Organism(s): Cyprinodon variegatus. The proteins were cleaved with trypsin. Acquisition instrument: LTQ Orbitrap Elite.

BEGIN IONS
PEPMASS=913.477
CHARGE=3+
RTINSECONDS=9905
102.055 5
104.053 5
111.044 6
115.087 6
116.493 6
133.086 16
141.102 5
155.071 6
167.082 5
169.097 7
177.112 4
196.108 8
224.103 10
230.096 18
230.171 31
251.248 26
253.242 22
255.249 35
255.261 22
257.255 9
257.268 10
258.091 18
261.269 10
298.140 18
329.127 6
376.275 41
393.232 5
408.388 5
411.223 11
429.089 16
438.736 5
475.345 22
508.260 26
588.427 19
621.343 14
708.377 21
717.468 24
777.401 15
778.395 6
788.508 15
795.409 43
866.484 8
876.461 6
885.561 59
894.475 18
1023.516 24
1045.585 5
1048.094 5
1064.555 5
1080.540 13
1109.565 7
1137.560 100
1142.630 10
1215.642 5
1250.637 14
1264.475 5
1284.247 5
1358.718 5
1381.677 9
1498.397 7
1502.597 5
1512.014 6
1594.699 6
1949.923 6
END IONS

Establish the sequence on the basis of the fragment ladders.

From precursor m/z 913.477 and charge 3+, the neutral mass comes to 2737.409 Da.

Stepping through the y ions from the C-terminus, beginning from water plus a proton (19.018):
y1 376.275: +357.257 = K(+229.16)
y2 475.345: +99.070 = V
y3 588.427: +113.082 = L/I
y4 717.468: +129.041 = E
y5 788.508: +71.040 = A
y6 885.561: +97.053 = P
y7 1045.585: +160.024 = C(+57.02)
y8 1142.630: +97.045 = P
What is left from the last y ion to MH+: 1595.79 = an unread stretch

Take a proton (1.007) as the start and read the b series from the N-terminus:
b1 393.232: +392.225 = Y with the terminal +229.16
b2 508.260: +115.028 = D
b3 621.343: +113.083 = L/I
b4 708.377: +87.034 = S
b5 795.409: +87.032 = S
b6 894.475: +99.066 = V
b7 1023.516: +129.041 = E
b8 1080.540: +57.024 = G
b9 1137.560: +57.020 = G
b10 1250.637: +113.077 = L/I
b11 1381.677: +131.040 = M

Between the cleavages of b 1381.677 and y 1142.630, by the precursor mass: 215.12 = an unread stretch

Result: [TMT6plex]-YDLSSVEGGLM<215.12>PC[Carbamidomethyl]PAELVK[TMT6plex], incomplete where a mass is shown. Each L may be isoleucine.

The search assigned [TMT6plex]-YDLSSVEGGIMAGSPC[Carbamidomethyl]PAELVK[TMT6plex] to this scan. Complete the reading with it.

215.12 Da is AGS, whose residues add up to 215.091.
Whole peptide: calculated 2737.407 Da, measured 2737.409.

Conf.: very strong, 99%
Peak assignments: y1 (376.275), y2 (475.345), y3 (588.427), y4 (717.468), y5 (788.508), y6 (885.561), y7 (1045.585), y8 (1142.630), b1 (393.232), b2 (508.260), b3 (621.343), b4 (708.377), b5 (795.409), b6 (894.475), b7 (1023.516), b8 (1080.540), b9 (1137.560), b10 (1250.637), b11 (1381.677), b5-H2O (777.401), b6-H2O (876.461), a6 (866.484), a9 (1109.565), internal-PA-CO (141.102), internal-PA (169.097), internal-PC[Carbamidomethyl]-CO (230.096), internal-PC[Carbamidomethyl] (258.091), internal-PAE (298.140), internal-C[Carbamidomethyl]PA (329.127), internal-PAEL (411.223), E immonium (102.055), M immonium (104.053), whole tag (230.171)